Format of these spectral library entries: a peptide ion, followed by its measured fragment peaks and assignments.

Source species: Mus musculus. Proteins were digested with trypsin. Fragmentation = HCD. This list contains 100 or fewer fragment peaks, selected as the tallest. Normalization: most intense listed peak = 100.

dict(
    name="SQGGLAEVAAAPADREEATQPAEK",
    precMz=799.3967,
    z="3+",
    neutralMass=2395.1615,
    data=[(169.098,4,"int AP"),(175.120,8),(181.061,19),(183.113,5),(187.107,8),(199.071,9,"b2-NH3"),(201.087,10,"int AE"),(201.124,12,"int EV-CO"),(216.098,37,"b2"),(228.134,10,"int GGL"),(229.118,5,"int EV"),(235.106,4),(240.133,5,"int AAP"),(242.150,4,"int GLA"),(243.109,16,"int QGG"),(248.070,8),(258.145,15,"y2-H2O"),(263.103,9),(272.172,11),(273.121,3,"b3"),(276.065,3),(276.156,11,"y2"),(284.161,3),(298.139,13,"int PAE"),(299.173,4,"int GGLA"),(300.156,11,"int AEV"),(311.170,8,"int AAAP"),(312.130,3,"b4-H2O"),(313.114,4,"b4-NH3"),(325.150,9),(330.140,4,"b4"),(339.165,7),(342.180,6),(346.141,13),(362.183,4),(364.151,5),(371.193,5,"int GLAE"),(375.135,3),(390.176,3),(408.190,8),(415.231,11),(425.206,4),(436.184,3),(442.229,4),(444.246,69,"y4"),(471.221,3),(488.213,3),(540.217,5),(554.264,3),(555.282,3,"y5-NH3"),(583.778,3),(669.263,8),(682.259,4),(721.349,23,"y13(2+)"),(724.381,3),(744.383,3,"y7"),(756.869,15,"y14(2+)"),(792.388,13,"y15(2+)"),(797.292,3),(827.906,45,"y16(2+)"),(846.450,3),(877.438,21,"y17(2+)"),(932.388,12),(932.963,3,"y18-H2O(2+)"),(933.410,3),(935.497,3),(941.966,24,"y18(2+)"),(959.456,3),(968.454,3,"b20-NH3(2+)"),(977.489,24,"y19(2+)"),(981.377,100),(996.390,12),(998.442,9),(1004.513,3),(1010.414,10),(1034.520,9,"b12-H2O"),(1062.526,3,"y21(2+)"),(1071.465,9),(1091.046,28,"y22(2+)"),(1105.556,4,"b13-H2O"),(1128.436,25),(1135.443,4),(1140.528,5),(1167.542,3),(1211.557,9),(1212.577,5),(1259.532,3),(1295.581,8),(1310.626,5),(1370.545,3),(1437.706,3),(1439.674,4),(1441.690,35,"y13"),(1443.708,4),(1508.715,4),(1510.704,12),(1512.730,10,"y14"),(1583.780,5,"y15"),(1654.799,10,"y16"),(1737.852,9)]
)
P(correct): 0.99

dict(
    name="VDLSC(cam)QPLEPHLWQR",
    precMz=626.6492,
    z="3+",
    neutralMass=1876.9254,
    data=[(129.103,45),(130.087,18),(133.043,11,"immonium C(cam)"),(136.076,42),(143.118,8),(147.113,29),(158.092,7,"y1-NH3"),(159.092,18,"immonium W"),(169.097,16),(171.113,8),(173.129,46),(174.059,14),(175.119,58,"y1"),(178.065,14),(183.150,52),(185.129,7),(185.165,21),(186.124,10),(187.108,21,"a2"),(187.144,9),(199.181,15),(201.124,34),(211.144,35),(213.160,11),(215.103,25,"b2"),(215.139,14),(217.082,9),(226.119,14),(229.118,10),(233.165,16),(235.118,9),(240.134,9),(243.131,7),(248.070,17),(248.161,19),(249.160,20),(260.198,9),(261.159,8),(272.175,12),(277.155,11),(283.104,27),(283.144,31),(286.141,7),(289.087,24),(303.177,7,"y2"),(306.165,7),(311.139,14),(312.154,11),(330.167,8),(340.187,17,"int PLE"),(346.107,48),(348.103,17),(370.203,9,"y5(2+)"),(376.129,8,"int SC(cam)Q"),(394.136,15),(395.230,17),(396.228,8),(418.731,21,"y6(2+)"),(459.185,10),(484.202,7),(489.261,18,"y3"),(508.316,10),(522.315,12),(582.291,17),(588.322,23,"y9(2+)"),(602.344,18,"y4"),(606.278,9),(609.290,10),(621.277,7),(622.279,9),(623.371,15),(643.346,14,"y10-H2O(2+)"),(643.841,15,"y10-NH3(2+)"),(692.318,28),(693.317,30),(694.416,14),(700.389,24),(719.362,7),(736.447,24),(743.397,18),(786.392,7),(791.381,23),(792.386,27),(793.385,30),(800.417,7),(811.413,7),(812.452,7),(836.454,100,"y6"),(841.489,12),(876.448,8),(922.529,16),(941.531,8),(943.513,9),(965.496,18,"y7"),(982.609,10),(1033.452,7),(1042.579,13),(1078.577,10,"y8"),(1093.574,7),(1175.635,60,"y9")]
)
P(correct): 0.99